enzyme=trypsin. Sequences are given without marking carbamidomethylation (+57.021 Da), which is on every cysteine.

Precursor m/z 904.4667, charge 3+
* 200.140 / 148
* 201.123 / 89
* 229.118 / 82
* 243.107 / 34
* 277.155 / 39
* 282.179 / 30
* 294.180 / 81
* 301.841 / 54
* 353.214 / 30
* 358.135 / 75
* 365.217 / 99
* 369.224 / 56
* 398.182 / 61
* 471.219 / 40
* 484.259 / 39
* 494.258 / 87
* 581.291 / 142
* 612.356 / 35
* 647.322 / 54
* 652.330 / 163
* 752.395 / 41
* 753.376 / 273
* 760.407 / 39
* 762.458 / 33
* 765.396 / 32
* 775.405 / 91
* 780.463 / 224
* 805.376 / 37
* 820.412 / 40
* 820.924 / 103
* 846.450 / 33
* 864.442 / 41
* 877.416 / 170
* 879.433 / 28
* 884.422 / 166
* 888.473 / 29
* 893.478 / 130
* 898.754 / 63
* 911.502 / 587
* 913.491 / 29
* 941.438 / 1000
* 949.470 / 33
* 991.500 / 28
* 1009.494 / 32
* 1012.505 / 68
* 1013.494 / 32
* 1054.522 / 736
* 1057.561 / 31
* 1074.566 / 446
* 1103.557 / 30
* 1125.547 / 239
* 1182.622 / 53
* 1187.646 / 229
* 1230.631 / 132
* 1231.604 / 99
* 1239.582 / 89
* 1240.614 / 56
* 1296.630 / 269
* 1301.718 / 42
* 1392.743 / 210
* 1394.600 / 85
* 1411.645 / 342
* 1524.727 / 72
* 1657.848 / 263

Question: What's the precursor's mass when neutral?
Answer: Using (m/z − 1.00728) × 3, the mass is 2710.378 Da.

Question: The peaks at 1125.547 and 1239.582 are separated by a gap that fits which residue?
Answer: Taking the difference yields 114.035, in agreement with asparagine (N), residue mass 114.043.

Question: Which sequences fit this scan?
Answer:
1. EVAKPALAMYLLDGNALGMTASEAFK - 99%

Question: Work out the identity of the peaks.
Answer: [(294.180, "y2"), (365.217, "y3"), (494.258, "y4"), (581.291, "y5"), (652.330, "y6"), (753.376, "y7"), (884.422, "y8"), (941.438, "y9"), (471.219, "y9²⁺"), (1054.522, "y10"), (1125.547, "y11"), (1239.582, "y12"), (1296.630, "y13"), (1411.645, "y14"), (1524.727, "y15"), (229.118, "b2"), (780.463, "b8"), (911.502, "b9"), (1074.566, "b10"), (1187.646, "b11"), (1657.848, "b16"), (277.155, "y2-NH3"), (1394.600, "y14-NH3"), (762.458, "b8-H2O"), (893.478, "b9-H2O"), (820.924, "b16-NH3²⁺"), (201.123, "a2"), (200.140, "internal AK"), (243.107, "internal GNA"), (282.179, "internal PAL"), (358.135, "internal DGNA"), (484.259, "internal PALAM"), (647.322, "internal PALAMY")]

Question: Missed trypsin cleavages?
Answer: None present.

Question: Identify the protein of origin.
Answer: Uncharacterized protein (SMACR_00552, A0A8S8ZX60), residues 51 to 76.

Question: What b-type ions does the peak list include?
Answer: b2, b8, b9, b10, b11 and b16.